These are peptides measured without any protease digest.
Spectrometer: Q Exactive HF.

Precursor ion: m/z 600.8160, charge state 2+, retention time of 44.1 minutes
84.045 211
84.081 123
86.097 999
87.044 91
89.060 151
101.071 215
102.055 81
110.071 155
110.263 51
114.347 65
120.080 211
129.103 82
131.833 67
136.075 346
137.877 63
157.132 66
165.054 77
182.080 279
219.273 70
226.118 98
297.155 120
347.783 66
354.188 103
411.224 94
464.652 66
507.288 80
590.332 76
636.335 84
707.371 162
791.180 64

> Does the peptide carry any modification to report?
No.

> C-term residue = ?
Y = tyrosine.

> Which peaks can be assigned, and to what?
182.080: y1; 226.118: b2; 297.155: b3; 507.288: b5; 636.335: b6; 707.371: b7; 411.224: internal-APLE; 84.045: immonium E-H2O; 86.097: immonium L/I; 101.071: immonium Q; 102.055: immonium E; 136.075: immonium Y

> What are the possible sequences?
PQAPLEAIQAY
Reliability: very strong, 99%

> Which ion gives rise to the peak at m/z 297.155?
Peak m/z 297.155 -> b3: the first 3 residues (PQA), charge 1+.